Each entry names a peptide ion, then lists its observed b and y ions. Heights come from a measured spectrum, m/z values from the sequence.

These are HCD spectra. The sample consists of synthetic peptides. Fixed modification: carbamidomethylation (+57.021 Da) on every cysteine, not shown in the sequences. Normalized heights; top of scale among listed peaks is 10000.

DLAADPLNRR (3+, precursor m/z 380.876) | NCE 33
175.119 600 y1
229.118 600 b2
328.204 10000 y5++
385.717 200 y6++
421.236 500 y7++
445.263 100 y3
456.754 2200 y8++
558.347 100 y4
655.400 200 y5

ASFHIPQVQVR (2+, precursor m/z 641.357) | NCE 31
175.119 300 y1
402.246 100 y3
443.204 3201 b4
488.788 400 y8++
556.288 1500 b5
562.322 100 y9++
629.373 100 y5
726.426 10000 y6
839.510 1700 y7
976.569 500 y8

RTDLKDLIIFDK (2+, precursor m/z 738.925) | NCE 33
147.113 5298 y1
262.140 6499 y2
365.198 900 b6++
373.183 4299 b3
409.208 10000 y3
421.740 3301 b7++
478.282 2400 b8++
486.267 1200 b4
522.292 4800 y4
534.824 1500 b9++
614.362 2300 b5
635.376 800 y5
665.872 3601 b11++
729.389 6099 b6
748.460 1200 y6
842.473 3301 b7
955.557 6201 b8
1068.641 5498 b9
1104.666 1100 y9
1215.710 1600 b10
1330.737 2400 b11

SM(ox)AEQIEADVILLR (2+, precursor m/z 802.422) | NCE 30
175.119 1300 y1
235.075 5298 b2
288.203 800 y2
306.112 3501 b3
401.287 1899 y3
435.154 2500 b4
514.371 1300 y4
563.213 1801 b5
613.440 2200 y5
676.297 1200 b6
728.466 1700 y6
799.504 3899 y7
805.340 200 b7
928.546 10000 y8
991.404 200 b9
1041.630 7002 y9
1090.472 200 b10
1169.689 5400 y10
1298.731 2700 y11
1369.769 4500 y12

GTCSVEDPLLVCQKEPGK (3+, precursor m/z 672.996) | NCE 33
147.113 1500 y1
159.076 1801 b2
204.134 1400 y2
301.187 10000 y3
319.107 1000 b3
406.139 200 b4
423.711 700 y7++
430.230 1200 y4
473.245 700 y8++
529.787 1000 y9++
558.325 1600 y5
586.329 700 y10++
634.855 7300 y11++
686.383 1000 y6
692.369 2000 y12++
756.890 3000 y13++
806.424 1700 y14++
846.414 5898 y7
849.940 2100 y15++
929.956 400 y16++
945.482 5801 y8
1058.566 3201 y9
1171.650 600 y10
1268.703 2800 y11
1383.730 200 y12

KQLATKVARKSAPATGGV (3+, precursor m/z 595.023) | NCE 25
118.086 816 y1
175.108 1224 y2
232.129 1021 y3
257.161 408 b2
333.177 1224 y4
370.245 408 b3
498.819 204 b9++
501.267 1224 y6
572.304 204 y7
606.383 408 b11++
641.901 2041 b12++
707.412 816 y15++
725.946 3469 b14++
763.954 4490 y16++
776.470 2449 b15++
804.981 2041 b16++
827.984 10000 y17++
833.492 2449 b17++

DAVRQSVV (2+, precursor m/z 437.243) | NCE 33
118.086 4700 y1
187.071 2200 b2
217.155 500 y2
285.653 400 b5++
286.140 200 b3
329.169 700 b6++
442.241 1500 b4
570.299 2000 b5
588.346 1801 y5
657.331 10000 b6
687.415 2300 y6
756.400 3799 b7

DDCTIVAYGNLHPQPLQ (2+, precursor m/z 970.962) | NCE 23
147.076 1500 y1
231.061 200 b2
260.160 300 y2
357.213 3701 y3
391.092 1500 b3
485.272 200 y4
492.139 3601 b4
582.325 3101 y5
605.224 5298 b5
704.292 4399 b6
719.383 1899 y6
725.396 200 y13++
775.329 3501 b7
832.468 800 y7
855.935 600 y15++
897.928 800 b16++
946.510 1700 y8
995.414 600 b9
1003.532 9600 y9
1109.457 200 b10
1166.595 8101 y10
1222.541 700 b11
1237.632 10000 y11
1336.701 7202 y12
1359.600 600 b12
1449.785 800 y13
1584.711 500 b14

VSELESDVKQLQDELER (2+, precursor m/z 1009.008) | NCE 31
175.119 3899 y1
187.108 1300 b2
304.162 1400 y2
316.150 4199 b3
417.246 2400 y3
429.234 2500 b4
546.288 5498 y4
558.277 2100 b5
579.809 500 y9++
629.344 1700 y10++
661.315 3000 y5
730.373 2800 y12++
760.336 4099 b7
789.374 4500 y6
794.894 2100 y13++
851.436 3401 y14++
859.404 1899 b8
902.458 6899 y7
915.958 2500 y15++
959.474 3000 y16++
1030.516 10000 y8
1115.558 1700 b10
1158.611 9399 y9
1228.642 1200 b11
1257.680 4600 y10
1356.701 500 b12
1372.707 2000 y11
1459.739 4099 y12
1471.728 500 b13
1588.781 1801 y13

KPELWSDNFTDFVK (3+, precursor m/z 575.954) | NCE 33
147.113 3501 y1
197.128 300 y3++
226.155 1700 b2
246.181 2000 y2
327.684 1100 b5++
355.198 1200 b3
378.700 600 y6++
393.250 2900 y3
468.282 6001 b4
485.735 200 b8++
508.277 4600 y4
559.269 400 b9++
609.324 10000 y5
654.361 3999 b5
741.393 2000 b6
756.393 4299 y6
790.375 200 b13++
856.420 3101 b7
870.436 1899 y7
970.463 3101 b8
985.463 1000 y8
1072.495 800 y9
1117.531 200 b9
1333.606 200 b11

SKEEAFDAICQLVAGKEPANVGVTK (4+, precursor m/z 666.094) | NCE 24
147.113 300 y1
173.092 200 b3++
216.134 400 b2
248.160 500 y2
393.229 600 y8++
404.180 300 b7++
404.250 500 y4
423.910 300 y13+++
439.698 500 b8++
474.219 200 b4
496.240 400 b9++
503.319 400 y5
504.291 200 y15+++
545.257 900 b5
550.309 2600 y11++
557.635 1801 y16+++
576.255 400 b10++
585.828 6001 y12++
595.329 300 y17+++
617.362 500 y6
635.362 10000 y13++
640.285 800 b11++
657.351 400 y19+++
688.399 200 y7
691.904 5000 y14++
692.325 600 b6
696.827 1700 b12++
746.361 300 b13++
755.933 2900 y15++
785.452 2500 y8
807.352 800 b7
835.948 6001 y16++
878.389 3201 b8
892.490 700 y17++
914.494 800 y9
928.009 300 y18++
938.959 600 b17++
985.522 400 y19++
991.473 2100 b9
1151.504 600 b10
1170.648 200 y12
1279.562 800 b11

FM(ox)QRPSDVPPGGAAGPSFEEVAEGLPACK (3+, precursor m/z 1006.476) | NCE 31
147.113 400 y1
307.143 2500 y2
323.173 100 y6++
378.181 800 y3
439.695 400 b7++
475.233 10000 y4
489.229 300 b8++
537.755 600 b9++
579.271 500 b4
586.282 200 b10++
588.317 600 y5
643.303 600 b12++
645.339 1899 y6
678.822 600 b13++
714.340 500 b14++
742.851 500 b15++
767.366 300 y14++
774.381 1100 y7
791.378 100 b16++
845.419 1801 y8
878.383 4199 b7
908.428 300 b18++
944.487 1000 y9
972.462 200 y20++
972.949 300 b19++
977.451 4600 b8
1020.988 800 y21++
1037.470 300 b20++
1073.530 1000 y10
1074.504 700 b9
1202.572 700 y11
1228.578 300 b11
1285.599 300 b12
1349.641 500 y12
1356.636 500 b13
1427.674 800 b14
1436.673 200 y13
1484.695 800 b15
1533.725 600 y14
1590.747 300 y15

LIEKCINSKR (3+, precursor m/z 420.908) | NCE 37
175.119 4600 y1
227.175 700 b2
252.648 100 y4++
303.214 900 y2
389.205 1000 y6++
390.246 2600 y3
453.253 2400 y7++
504.289 6201 y4
517.774 900 y8++
574.316 300 y9++
617.373 5400 y5
644.344 300 b5
777.404 10000 y6
905.499 1600 y7
1034.541 500 y8

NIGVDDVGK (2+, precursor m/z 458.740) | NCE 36
147.113 2300 y1
204.134 10000 y2
228.134 3000 b2
285.156 600 b3
303.203 7798 y3
418.230 3101 y4
533.257 3401 y5
632.325 1100 y6
689.346 8701 y7
802.430 200 y8